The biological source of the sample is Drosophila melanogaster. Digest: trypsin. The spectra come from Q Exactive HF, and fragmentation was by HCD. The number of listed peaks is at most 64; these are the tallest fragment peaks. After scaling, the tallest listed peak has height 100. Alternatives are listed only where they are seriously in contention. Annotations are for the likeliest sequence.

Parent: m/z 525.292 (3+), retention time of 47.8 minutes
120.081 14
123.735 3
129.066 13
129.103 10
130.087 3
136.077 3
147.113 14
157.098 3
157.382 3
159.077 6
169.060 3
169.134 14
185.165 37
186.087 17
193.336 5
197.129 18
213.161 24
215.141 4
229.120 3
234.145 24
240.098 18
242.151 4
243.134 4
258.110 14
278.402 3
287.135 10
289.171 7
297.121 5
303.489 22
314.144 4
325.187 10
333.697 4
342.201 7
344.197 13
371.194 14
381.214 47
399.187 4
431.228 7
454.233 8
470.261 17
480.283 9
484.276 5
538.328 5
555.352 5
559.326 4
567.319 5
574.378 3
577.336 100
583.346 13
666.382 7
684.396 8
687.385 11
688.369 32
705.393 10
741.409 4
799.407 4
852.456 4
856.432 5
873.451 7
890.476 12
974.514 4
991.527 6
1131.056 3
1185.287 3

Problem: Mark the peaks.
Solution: y5 at 577.336; y3 at 381.214; a2 at 185.165; y6-NH3 at 688.369; b2 at 213.161; y2 at 234.145; int PV at 197.129; int EQ-H2O at 240.098; b4 at 470.261; int GQ at 186.087; int LEQ at 371.194; imm(F) at 120.081; int PV-CO at 169.134; int EQ at 258.110; y1 at 147.113; b5 at 583.346; y6-H2O++ at 344.197; y8 at 890.476; y6-H2O at 687.385; int TGQ at 287.135; y1-H2O at 129.103; y6 at 705.393; int QPV at 325.187; y4 at 480.283; b6 at 684.396; b6-H2O at 666.382; b3 at 342.201; y5++ at 289.171; int PVFS at 431.228; y8-NH3 at 873.451; y9 at 991.527; int TG at 159.077; int LEQL at 484.276; a5 at 555.352; int LE at 243.134; y5-H2O at 559.326; int LT at 215.141; int QL at 242.151; int GQQ at 314.144; b8-NH3 at 852.456; b7 at 741.409; y1-NH3 at 130.087

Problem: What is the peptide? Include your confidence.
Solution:
1) VLEQLTGQQPVFSK | 0.99

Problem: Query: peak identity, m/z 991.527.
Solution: Ion y9 is the peak at m/z 991.527: the last 9 residues (TGQQPVFSK), charge 1+.

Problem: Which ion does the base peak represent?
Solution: The annotation at m/z 577.336 is y5, which stands for the last 5 residues (PVFSK), charge 1+.